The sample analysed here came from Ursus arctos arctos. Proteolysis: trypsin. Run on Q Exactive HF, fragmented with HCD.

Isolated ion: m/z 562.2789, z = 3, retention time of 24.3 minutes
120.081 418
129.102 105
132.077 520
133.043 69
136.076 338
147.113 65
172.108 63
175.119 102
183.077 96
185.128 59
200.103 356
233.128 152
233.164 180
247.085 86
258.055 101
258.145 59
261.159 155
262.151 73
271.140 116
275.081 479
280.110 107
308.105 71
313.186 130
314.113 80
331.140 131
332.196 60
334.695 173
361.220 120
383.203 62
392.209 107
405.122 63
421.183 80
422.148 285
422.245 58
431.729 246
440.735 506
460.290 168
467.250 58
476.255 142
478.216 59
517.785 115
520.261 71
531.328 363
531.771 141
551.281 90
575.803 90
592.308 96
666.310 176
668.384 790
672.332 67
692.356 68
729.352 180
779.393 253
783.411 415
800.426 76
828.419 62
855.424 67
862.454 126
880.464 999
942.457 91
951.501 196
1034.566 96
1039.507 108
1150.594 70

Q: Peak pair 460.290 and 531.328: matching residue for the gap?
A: Delta = 71.038; match: alanine (A) (residue mass 71.037).

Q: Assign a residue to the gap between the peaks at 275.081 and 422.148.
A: The spacing of 147.067 matches phenylalanine (F), whose residue mass is 147.068.

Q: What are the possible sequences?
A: NC(cam)FLAQAPN(deam)HAVVSR
Confidence in the match: 0.99

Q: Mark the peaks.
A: 120.081 [F immonium]; 133.043 [C(cam) immonium]; 172.108 [y3-H2O++]; 175.119 [y1]; 185.128 [int. LA]; 200.103 [int. AQ]; 233.164 [int. FL-CO]; 247.085 [a2]; 258.055 [b2-NH3]; 261.159 [int. FL]; 262.151 [y2]; 271.140 [int. AQA]; 275.081 [b2]; 280.110 [int. C(cam)F-CO]; 308.105 [int. C(cam)F]; 313.186 [int. LAQ]; 332.196 [int. FLA]; 334.695 [y6++]; 361.220 [y3]; 383.203 [y7-H2O++]; 392.209 [y7++]; 405.122 [b3-NH3]; 421.183 [int. APN(deam)H]; 422.148 [b3]; 431.729 [y8-H2O++]; 440.735 [y8++]; 460.290 [y4]; 467.250 [y9-H2O++]; 476.255 [y9++]; 531.328 [y5]; 531.771 [y10-NH3++]; 575.803 [y11++]; 668.384 [y6]; 783.411 [y7]; 862.454 [y8-H2O]; 880.464 [y8]; 951.501 [y9]; 1150.594 [y11]

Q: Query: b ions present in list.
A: b2 and b3.

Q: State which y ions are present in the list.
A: y1, y2, y3, y4, y5, y6, y7, y8, y9 and y11.

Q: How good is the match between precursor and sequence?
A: The calculated value is m/z 562.2790, and the resulting error is -0.2 ppm.

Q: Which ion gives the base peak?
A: m/z 880.464 is assigned as y8, that is, the last 8 residues (PNHAVVSR), charge 1+.